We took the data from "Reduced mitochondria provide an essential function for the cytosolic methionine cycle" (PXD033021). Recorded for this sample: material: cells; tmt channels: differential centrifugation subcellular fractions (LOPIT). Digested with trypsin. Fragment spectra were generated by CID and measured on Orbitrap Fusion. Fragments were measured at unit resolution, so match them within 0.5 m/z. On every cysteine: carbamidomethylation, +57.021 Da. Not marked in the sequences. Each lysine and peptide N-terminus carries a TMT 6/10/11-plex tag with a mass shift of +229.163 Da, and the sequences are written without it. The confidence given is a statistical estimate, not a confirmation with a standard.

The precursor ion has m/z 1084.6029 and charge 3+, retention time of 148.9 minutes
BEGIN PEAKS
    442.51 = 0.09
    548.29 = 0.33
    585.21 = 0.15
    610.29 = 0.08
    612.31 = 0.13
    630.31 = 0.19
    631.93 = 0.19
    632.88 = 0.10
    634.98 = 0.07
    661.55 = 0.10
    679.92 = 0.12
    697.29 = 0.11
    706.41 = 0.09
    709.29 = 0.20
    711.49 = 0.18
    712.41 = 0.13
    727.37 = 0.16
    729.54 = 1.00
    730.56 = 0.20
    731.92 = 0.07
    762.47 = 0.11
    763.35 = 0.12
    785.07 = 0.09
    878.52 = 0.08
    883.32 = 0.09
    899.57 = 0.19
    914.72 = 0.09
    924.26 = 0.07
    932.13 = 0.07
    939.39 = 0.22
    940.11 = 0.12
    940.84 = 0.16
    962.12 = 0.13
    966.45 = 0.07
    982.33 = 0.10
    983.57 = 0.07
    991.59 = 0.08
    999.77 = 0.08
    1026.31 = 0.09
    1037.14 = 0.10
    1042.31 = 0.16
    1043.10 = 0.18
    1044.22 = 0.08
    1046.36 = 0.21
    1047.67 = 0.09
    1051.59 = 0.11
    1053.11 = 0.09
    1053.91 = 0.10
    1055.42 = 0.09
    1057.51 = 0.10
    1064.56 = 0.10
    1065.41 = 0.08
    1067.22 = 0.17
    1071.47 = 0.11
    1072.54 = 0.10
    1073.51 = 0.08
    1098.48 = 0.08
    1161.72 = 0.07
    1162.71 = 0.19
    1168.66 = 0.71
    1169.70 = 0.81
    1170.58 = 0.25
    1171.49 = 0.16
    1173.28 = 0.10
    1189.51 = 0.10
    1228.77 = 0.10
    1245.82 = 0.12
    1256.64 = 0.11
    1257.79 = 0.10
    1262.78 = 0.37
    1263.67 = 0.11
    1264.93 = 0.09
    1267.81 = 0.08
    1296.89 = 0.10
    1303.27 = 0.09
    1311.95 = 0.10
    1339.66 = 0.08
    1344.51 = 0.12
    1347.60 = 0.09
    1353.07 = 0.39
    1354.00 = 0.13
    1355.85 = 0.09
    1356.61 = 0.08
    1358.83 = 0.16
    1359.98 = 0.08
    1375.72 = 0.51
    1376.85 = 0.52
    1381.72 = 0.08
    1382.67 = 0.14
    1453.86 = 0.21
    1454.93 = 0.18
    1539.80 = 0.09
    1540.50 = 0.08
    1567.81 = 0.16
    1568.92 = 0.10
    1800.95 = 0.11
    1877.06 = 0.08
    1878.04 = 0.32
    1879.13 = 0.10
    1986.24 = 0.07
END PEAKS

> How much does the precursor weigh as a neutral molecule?
3250.787 Da. Working: subtract the proton mass 1.00728 from the m/z, then multiply by 3.

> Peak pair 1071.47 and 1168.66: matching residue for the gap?
Measured gap 97.19 versus residue mass 97.05: a match to proline (P).

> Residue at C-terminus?
R, arginine.

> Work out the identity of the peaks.
548.29: y4
612.31: b4-18
630.31: b4
661.55: y5
711.49: b5-18
729.54: b5
730.56: b5 iso1
762.47: y6
899.57: y7
939.39: y17(2+)
1046.36: y19(2+) or b8
1071.47: y9
1161.72: b9
1168.66: y10
1245.82: b22(2+)
1267.81: y11
1311.95: y24(2+)
1353.07: b24(2+)
1375.72: b11
1376.85: b11 iso1
1381.72: y12
1539.80: b27(2+)
1567.81: y14
1568.92: y14 iso1
1877.06: y17

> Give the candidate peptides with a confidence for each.
VSLTVPGYDTLPLVDANVPATHTLPLYR, 0.99

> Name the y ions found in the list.
y4, y5, y6, y7, y9, y10, y11, y12, y14, y17 and y24.

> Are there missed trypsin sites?
Count: 0.